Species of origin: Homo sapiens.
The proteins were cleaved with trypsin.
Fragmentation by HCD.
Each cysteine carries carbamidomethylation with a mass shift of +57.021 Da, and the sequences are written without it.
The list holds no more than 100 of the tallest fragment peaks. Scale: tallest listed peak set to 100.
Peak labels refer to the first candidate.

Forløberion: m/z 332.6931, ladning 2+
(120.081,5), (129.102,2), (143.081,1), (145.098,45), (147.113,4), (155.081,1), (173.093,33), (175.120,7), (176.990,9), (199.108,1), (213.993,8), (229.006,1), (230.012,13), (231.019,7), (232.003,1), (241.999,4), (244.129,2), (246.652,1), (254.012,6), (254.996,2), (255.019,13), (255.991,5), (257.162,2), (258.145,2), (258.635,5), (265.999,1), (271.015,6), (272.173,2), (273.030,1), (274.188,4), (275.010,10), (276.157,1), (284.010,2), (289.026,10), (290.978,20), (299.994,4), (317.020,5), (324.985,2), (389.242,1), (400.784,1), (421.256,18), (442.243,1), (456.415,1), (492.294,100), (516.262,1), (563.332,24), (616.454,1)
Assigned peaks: 175.12 [y1]; 274.19 [y2]; 421.26 [y3]; 492.29 [y4]; 246.65 [y4²⁺]; 563.33 [y5]; 173.09 [b2]; 244.13 [b3]; 257.16 [y2-NH3]; 155.08 [b2-H2O]; 145.10 [a2]; 143.08 [internal AA]; 120.08 [F immonium]
Potential peptides: {"TAAFVR": "confident"}
Formula: C30H49N9O8 | Calculated mass: 663.3704 Da | Share of listed intensity explained: 61% | Protein: VPS35 endosomal protein-sorting factor-like (VPS35L, Q7Z3J2) | Organism: Homo sapiens | Measured neutral mass: 663.372 Da